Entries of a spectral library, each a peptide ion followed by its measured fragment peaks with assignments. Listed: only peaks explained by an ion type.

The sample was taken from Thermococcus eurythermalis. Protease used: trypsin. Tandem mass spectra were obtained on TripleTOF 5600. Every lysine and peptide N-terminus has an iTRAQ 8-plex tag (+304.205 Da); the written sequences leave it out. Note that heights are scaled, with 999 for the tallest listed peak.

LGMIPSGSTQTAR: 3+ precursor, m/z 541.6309
104.051 54 immonium M
158.091 54 y1-NH3
175.118 135 y1
224.104 30 int(PSG-H2O)
242.113 35 int(PSG)
246.154 27 y2
305.211 92 cleaved tag
330.178 29 y3-NH3
347.203 47 y3
390.307 47 a1
418.296 393 b1
447.320 43 a2
458.236 39 y4-NH3
475.316 999 b2
576.303 29 y5
578.362 327 a3
606.356 533 b3
719.447 52 b4
720.362 298 y7
789.398 50 y8-H2O
807.387 502 y8
887.423 46 y9-NH3
904.452 428 y9
Match probability: 0.99

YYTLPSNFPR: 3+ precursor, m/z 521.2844
136.075 538 immonium Y
175.118 117 y1
255.143 281 y2-NH3
281.121 137 int(PSN-H2O)
299.132 157 int(PSN)
402.208 83 y3-NH3
468.270 679 b1
533.283 118 y4
603.338 107 a2
620.311 295 y5
631.350 172 b2
699.346 97 y6-H2O
700.333 94 y6-NH3
714.370 305 b3-H2O
717.367 999 y6
732.395 127 b3
830.447 73 y7
Match probability: 0.90